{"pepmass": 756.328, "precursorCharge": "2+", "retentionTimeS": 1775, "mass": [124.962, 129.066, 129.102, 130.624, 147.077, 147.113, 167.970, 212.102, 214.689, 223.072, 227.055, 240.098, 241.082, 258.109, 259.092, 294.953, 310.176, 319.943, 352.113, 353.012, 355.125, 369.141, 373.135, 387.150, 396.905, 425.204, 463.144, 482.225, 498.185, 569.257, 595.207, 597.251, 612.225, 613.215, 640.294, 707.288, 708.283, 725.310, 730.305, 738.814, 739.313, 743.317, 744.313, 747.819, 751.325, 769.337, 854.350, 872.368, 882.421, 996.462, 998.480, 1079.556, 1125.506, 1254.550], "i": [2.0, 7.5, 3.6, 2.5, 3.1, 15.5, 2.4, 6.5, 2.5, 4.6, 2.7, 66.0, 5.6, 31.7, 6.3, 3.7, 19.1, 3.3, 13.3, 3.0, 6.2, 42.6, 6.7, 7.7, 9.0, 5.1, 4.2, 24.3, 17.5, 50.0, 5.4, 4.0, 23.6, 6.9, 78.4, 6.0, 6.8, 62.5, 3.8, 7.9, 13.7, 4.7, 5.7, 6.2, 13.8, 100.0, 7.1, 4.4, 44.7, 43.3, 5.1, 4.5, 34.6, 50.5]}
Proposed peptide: EQEENLEASGDYK
Posterior probability: 0.99
Other contenders: none
Modified residues: none | Molecular formula: C62H94N16O28 | Theoretical neutral mass: 1510.6423 Da | Intensity explained: 86%
What each peak is:
- y7, 769.337
- y6, 640.294
- b2-H2O, 240.098
- b6-H2O, 725.310
- y11, 1254.550
- y5, 569.257
- y8, 882.421
- y9, 996.462
- b3-H2O, 369.141
- y10, 1125.506
- b2, 258.109
- y4, 482.225
- b5-H2O, 612.225
- y2, 310.176
- b4-H2O, 498.185
- y1, 147.113
- y7-H2O, 751.325
- b3, 387.150
- b7-H2O, 854.350
- b5-NH3, 613.215
- int(EEN), 373.135
- int(EE), 259.092
- int(EEN-H2O), 355.125
- precursor-NH3^2, 747.819
- b2-NH3, 241.082
- y3, 425.204
- b6, 743.317
- b7, 872.368
- y1-H2O, 129.102

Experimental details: Biological source: Homo sapiens. Peptides were fragmented with HCD.